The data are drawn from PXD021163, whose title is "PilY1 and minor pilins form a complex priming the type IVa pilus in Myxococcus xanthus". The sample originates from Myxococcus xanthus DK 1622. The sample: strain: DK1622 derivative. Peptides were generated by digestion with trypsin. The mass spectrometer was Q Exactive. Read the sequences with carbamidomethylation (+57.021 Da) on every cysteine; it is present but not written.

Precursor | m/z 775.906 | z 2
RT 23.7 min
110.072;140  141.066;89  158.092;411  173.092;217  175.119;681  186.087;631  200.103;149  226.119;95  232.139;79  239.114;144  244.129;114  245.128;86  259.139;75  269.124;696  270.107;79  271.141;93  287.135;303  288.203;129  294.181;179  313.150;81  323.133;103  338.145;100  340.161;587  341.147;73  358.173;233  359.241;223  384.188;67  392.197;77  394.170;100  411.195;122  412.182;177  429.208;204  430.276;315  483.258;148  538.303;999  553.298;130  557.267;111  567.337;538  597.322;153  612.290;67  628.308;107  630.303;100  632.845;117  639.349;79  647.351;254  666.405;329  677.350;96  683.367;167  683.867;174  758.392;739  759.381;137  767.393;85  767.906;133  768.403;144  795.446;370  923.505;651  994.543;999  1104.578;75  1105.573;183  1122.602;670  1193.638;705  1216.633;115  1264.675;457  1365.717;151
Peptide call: NATAAQAQEVHAAIR [0.99]
PTMs: none | Bonds covered: 13 of 14 | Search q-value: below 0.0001 | From protein: Triosephosphate isomerase (tpiA, Q1D8I9)
Annotated peaks: y1 at 175.119, y2 at 288.203, y3 at 359.241, y4 at 430.276, y5 at 567.337, y6 at 666.405, y7 at 795.446, y8 at 923.505, y9 at 994.543, y10 at 1122.602, y11 at 1193.638, y11²⁺ at 597.322, y12 at 1264.675, y12²⁺ at 632.845, y13 at 1365.717, y13²⁺ at 683.367, b2 at 186.087, b3 at 287.135, b4 at 358.173, b5 at 429.208, b6 at 557.267, b7 at 628.308, y10-NH3 at 1105.573, b3-H2O at 269.124, b3-NH3 at 270.107, b4-H2O at 340.161, b4-NH3 at 341.147, b5-H2O at 411.195, b5-NH3 at 412.182, a2 at 158.092, a3 at 259.139, parent-NH3²⁺ at 767.393, internal-AT at 173.092, internal-AQ at 200.103, internal-ATA-H2O at 226.119, internal-ATA at 244.129, internal-AAQ at 271.141, immonium H at 110.072, y13²⁺ isotope at 683.867